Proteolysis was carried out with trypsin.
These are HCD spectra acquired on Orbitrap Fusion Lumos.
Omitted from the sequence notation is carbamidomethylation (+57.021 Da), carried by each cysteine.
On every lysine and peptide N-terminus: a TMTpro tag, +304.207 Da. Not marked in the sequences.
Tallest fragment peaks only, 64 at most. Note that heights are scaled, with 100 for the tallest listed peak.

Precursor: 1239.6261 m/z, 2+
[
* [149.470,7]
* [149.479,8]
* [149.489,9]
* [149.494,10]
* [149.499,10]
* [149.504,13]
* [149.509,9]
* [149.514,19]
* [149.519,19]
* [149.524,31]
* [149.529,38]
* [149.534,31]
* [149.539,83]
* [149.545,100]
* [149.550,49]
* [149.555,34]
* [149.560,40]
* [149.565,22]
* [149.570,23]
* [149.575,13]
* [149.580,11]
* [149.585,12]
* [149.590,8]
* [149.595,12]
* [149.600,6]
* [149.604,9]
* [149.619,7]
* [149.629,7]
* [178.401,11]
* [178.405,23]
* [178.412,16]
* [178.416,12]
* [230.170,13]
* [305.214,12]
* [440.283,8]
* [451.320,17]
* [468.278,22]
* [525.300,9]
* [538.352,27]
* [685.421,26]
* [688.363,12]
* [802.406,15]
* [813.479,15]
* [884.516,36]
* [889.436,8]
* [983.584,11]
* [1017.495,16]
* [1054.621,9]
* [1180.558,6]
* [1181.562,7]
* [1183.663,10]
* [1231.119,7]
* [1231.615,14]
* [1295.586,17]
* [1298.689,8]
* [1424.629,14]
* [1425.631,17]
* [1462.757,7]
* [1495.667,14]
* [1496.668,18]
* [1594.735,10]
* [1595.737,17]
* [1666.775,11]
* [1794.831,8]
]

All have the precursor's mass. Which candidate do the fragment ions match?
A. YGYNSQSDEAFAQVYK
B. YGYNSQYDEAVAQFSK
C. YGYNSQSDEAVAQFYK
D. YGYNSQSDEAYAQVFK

Candidate B. Tally of matched b and y ions: 7 for A, 20 for B, 7 for C and 7 for D.

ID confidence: 0.99
Annotated peaks: {"cleaved tag": 305.214, "a1": 440.283, "y1": 451.320, "b1": 468.278, "b2": 525.300, "y2": 538.352, "y3": 685.421, "b3": 688.363, "b4": 802.406, "y4": 813.479, "y5": 884.516, "b5": 889.436, "y6": 983.584, "b6": 1017.495, "y7": 1054.621, "b7": 1180.558, "b7 isotope": 1181.562, "y8": 1183.663, "parent-NH3²⁺": 1231.119, "parent-NH3²⁺ isotope": 1231.615, "b8": 1295.586, "y9": 1298.689, "b9": 1424.629, "b9 isotope": 1425.631, "b10": 1495.667, "b10 isotope": 1496.668, "b11": 1594.735, "b11 isotope": 1595.737}